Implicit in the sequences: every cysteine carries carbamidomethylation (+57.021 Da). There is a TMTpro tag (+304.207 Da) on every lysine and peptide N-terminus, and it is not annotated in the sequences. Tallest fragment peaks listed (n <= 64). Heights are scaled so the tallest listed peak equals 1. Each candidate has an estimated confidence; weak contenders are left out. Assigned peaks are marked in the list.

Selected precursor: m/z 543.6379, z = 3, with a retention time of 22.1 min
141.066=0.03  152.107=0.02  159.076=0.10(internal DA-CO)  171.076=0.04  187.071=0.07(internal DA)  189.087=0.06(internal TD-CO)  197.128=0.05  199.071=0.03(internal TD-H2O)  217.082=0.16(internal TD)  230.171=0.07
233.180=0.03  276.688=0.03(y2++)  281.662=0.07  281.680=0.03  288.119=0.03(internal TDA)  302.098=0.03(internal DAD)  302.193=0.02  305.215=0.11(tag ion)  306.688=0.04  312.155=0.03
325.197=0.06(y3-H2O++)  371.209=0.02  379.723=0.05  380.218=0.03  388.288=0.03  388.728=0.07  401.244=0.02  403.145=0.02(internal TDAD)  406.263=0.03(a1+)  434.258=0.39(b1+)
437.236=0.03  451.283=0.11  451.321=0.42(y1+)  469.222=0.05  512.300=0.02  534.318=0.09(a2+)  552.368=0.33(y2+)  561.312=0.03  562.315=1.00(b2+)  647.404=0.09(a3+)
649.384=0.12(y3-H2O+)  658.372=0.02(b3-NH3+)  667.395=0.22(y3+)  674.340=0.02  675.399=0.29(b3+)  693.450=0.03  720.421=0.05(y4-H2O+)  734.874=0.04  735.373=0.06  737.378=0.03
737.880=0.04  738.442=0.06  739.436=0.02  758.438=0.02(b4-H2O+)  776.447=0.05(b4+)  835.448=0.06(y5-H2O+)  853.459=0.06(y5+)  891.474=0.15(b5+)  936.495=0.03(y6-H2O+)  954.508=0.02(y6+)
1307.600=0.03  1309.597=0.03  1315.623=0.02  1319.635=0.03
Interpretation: EQLTDADTK (0.99)
PTMs: only the fixed ones; Theoretical neutral mass: 1627.8914 Da; Precursor mass error: +0.3 ppm; Bonds covered: 8 of 8; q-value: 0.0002; From protein: Bromodomain adjacent to zinc finger domain protein 1A (BAZ1A, Q9NRL2); Position in protein: 495-503

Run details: Taxon: Homo sapiens. Recorded for this sample: material: cells. Proteins were subjected to digestion with trypsin. Fragmented by HCD.